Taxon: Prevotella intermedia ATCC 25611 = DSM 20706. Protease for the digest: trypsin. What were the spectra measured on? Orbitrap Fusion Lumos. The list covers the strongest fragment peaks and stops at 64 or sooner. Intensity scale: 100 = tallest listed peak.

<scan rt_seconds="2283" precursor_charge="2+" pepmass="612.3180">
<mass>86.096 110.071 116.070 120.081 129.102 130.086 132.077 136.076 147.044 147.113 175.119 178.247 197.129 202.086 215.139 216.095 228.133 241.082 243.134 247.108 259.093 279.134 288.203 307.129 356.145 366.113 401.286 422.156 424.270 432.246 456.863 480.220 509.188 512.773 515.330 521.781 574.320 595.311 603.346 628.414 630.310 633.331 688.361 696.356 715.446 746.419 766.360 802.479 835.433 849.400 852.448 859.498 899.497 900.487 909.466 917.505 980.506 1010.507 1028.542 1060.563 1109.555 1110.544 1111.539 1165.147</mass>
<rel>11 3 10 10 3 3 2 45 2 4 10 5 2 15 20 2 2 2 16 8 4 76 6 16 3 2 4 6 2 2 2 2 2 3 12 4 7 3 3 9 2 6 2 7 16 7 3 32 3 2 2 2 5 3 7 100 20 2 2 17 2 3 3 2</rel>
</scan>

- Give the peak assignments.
  86.096 [imm. L/I], 136.076 [imm. Y], 175.119 [y1], 228.133 [LN internal], 241.082 [E(+14.02)D-H2O internal], 259.093 [E(+14.02)D internal], 279.134 [a2], 288.203 [y2], 307.129 [b2], 401.286 [y3], 422.156 [b3], 509.188 [b4], 515.330 [y4], 521.781 [y9-H2O++], 628.414 [y5], 715.446 [y6], 802.479 [y7], 899.497 [y8-H2O], 900.487 [y8-NH3], 917.505 [y8], 1060.563 [y9]

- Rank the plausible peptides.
  1. YE(+14.02)DSSLNILR (probable)

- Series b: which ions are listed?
  b2, b3 and b4.

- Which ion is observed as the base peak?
  Ion: y8. m/z: 917.505. Corresponds to the last 8 residues (DSSLNILR), charge 1+.

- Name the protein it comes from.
  Uncharacterized protein (CTI18_10770, A0A2G8I7L1), residues 84 to 93; number of other genes with the same peptide: 4.